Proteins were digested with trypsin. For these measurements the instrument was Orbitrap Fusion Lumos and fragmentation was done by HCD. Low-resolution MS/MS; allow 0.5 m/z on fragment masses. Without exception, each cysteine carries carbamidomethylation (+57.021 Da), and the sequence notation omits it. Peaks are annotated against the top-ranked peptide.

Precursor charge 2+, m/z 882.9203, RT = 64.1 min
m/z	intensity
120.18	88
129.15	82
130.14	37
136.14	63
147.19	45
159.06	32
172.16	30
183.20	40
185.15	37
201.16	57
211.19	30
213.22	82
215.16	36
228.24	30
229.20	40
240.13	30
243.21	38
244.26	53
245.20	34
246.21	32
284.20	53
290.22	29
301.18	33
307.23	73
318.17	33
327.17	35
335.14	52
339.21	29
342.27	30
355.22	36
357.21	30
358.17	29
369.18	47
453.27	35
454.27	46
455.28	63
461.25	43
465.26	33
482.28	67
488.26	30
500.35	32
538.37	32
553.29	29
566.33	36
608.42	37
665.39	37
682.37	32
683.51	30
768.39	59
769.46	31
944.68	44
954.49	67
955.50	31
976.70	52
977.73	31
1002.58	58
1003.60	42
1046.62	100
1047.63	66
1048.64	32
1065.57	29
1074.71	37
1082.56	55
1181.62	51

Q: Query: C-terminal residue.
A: Residue: lysine (K).

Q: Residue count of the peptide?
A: 15 residues in total.

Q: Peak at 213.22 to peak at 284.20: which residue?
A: A gap of 70.98 fits alanine (A), residue mass 71.04.

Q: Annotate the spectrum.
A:
147.19: y1
461.25: y4
608.42: y5
768.39: y6
954.49: y7
1082.56: y8
1181.62: y9
213.22: b2
284.20: b3
455.28: b5
129.15: y1-18
228.24: y2-18
357.21: y3-17
1065.57: y8-17
566.33: b6-18
665.39: b7-18
185.15: a2
120.18: imm(F)
159.06: imm(W)
769.46: y6+i
955.50: y7+i

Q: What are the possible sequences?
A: (+42.01)-AVANGEVQWCFSQVK
Certainty: 99%

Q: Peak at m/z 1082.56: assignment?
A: You are looking at y8 at m/z 1082.56, which corresponds to the last 8 residues (QWCFSQVK), charge 1+.

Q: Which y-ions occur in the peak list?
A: y1, y4, y5, y6, y7, y8 and y9.